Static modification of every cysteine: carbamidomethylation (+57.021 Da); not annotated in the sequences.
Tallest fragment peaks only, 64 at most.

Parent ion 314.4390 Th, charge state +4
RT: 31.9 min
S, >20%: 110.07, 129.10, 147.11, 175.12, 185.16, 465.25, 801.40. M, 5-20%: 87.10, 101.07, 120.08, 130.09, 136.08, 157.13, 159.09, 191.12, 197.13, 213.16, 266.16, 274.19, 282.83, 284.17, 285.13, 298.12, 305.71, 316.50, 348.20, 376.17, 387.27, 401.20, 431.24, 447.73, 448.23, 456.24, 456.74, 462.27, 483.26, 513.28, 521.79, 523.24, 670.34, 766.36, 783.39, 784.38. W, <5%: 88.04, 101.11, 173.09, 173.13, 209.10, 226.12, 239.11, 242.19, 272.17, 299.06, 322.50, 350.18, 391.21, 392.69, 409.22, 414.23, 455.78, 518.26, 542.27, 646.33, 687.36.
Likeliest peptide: LVIKNQQFHK [very strong, 99%]
Calculated mass: 1253.7244 Da | Error: +2.0 ppm | Backbone bonds with an ion: 7 of 9 | Source protein: Non-POU domain-containing octamer-binding protein (NONO, Q15233) | Location: 240-249 | Protein's organism: Homo sapiens | Observed mass: 1253.727 Da
Marked peaks:
y(1)-H2O 129.10
y(7)++ 465.25
a(2) 185.16
imm(H) 110.07
y(6) 801.40
y(1) 147.11
y(7)-NH3++ 456.74
y(8)++ 521.79
imm(F) 120.08
y(1)-NH3 130.09
y(6)-NH3 784.38
y(2) 284.17
y(6)++ 401.20
y(3) 431.24
int. FH 285.13
y(2)-H2O 266.16
y(8)-NH3++ 513.28
b(2) 213.16
y(5)-NH3 670.34
y(8)+++ 348.20
imm(Q) 101.07
int. IK 242.19
y(5) 687.36
y(4)-NH3 542.27
y(6)-NH3++ 392.69
imm(K) 101.11

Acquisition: The biological source of the sample is Homo sapiens. Enzyme used for proteolysis: trypsin. How were the ions fragmented? By HCD.